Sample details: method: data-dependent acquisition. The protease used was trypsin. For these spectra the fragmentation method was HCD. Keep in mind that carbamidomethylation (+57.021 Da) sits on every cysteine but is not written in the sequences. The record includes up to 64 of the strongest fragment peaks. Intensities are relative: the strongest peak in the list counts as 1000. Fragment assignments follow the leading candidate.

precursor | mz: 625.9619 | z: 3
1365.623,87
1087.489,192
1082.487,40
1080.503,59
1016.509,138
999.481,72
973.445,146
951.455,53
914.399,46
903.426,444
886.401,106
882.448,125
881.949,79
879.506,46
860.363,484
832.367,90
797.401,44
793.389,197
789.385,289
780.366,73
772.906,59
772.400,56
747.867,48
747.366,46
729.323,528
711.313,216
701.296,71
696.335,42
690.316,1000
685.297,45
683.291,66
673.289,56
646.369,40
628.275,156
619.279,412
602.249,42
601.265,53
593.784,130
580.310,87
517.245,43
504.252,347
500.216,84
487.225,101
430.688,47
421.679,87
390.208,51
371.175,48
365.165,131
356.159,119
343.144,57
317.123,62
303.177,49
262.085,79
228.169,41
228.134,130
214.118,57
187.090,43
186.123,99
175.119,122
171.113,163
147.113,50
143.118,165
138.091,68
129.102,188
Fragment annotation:
- 690.316: y_7
- 729.323: b_6
- 860.363: b_7
- 903.426: y_9
- 619.279: y_6
- 504.252: y_5
- 789.385: y_8
- 711.313: b_6-18
- 1087.489: b_9
- 143.118: internal VA-28
- 171.113: internal VA
- 628.275: b_5
- 973.445: b_8
- 1016.509: y_10
- 228.134: internal LN
- 175.119: y_1
- 886.401: y_9-17
- 487.225: y_5-17
- 186.123: internal NV-28
- 832.367: a_7
- 500.216: b_4
- 999.481: y_10-17
- 214.118: internal NV
- 673.289: y_7-17
- 601.265: y_6-18
- 390.208: y_4
- 303.177: y_3
- 371.175: b_3-18
- 602.249: y_6-17
Best match: M(ox)IQE(-h2o)QTMLNVADNSGAR (0.70); or M(ox)IQEQT(-h2o)MLNVADNSGAR (0.10); or something unlisted (0.20)